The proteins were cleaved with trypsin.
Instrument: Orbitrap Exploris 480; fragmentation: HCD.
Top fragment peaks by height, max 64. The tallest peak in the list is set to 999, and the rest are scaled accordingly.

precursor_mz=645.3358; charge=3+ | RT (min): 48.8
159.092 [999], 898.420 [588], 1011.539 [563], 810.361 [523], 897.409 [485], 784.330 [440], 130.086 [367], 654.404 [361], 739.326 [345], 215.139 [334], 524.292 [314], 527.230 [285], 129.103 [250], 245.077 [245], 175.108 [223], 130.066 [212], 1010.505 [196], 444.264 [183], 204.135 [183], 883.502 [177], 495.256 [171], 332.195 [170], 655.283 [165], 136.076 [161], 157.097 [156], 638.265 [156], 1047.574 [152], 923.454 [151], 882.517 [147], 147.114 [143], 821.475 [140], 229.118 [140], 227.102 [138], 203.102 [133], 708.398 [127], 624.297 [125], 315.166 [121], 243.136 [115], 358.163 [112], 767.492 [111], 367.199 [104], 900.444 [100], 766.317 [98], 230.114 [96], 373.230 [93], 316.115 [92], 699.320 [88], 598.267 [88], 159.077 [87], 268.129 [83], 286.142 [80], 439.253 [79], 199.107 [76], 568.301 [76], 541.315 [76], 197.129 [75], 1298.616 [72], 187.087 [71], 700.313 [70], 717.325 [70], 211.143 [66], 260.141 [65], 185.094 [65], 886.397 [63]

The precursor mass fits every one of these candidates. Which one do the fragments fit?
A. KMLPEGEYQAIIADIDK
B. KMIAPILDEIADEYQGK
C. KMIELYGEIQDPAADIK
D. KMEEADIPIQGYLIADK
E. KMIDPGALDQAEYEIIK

Answer: B
Ion matches (b and y): 3 for A, 16 for B, 3 for C, 2 for D and 3 for E.

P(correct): 0.99
Annotation: y(1)-H2O (129.103); y(1)-NH3 (130.086); immonium Y (136.076); y(1) (147.114); y(2) (204.135); b(2) (260.141); y(3)-NH3 (315.166); int. ADE (316.115); y(3) (332.195); int. LDE (358.163); b(3) (373.230); int. PILD (439.253); b(4) (444.264); y(4) (495.256); b(5)-NH3 (524.292); b(5) (541.315); int. PILDE (568.301); y(5) (624.297); b(6) (654.404); y(6) (739.326); b(7) (767.492); y(7) (810.361); b(8) (882.517); y(8) (923.454); b(9) (1011.539)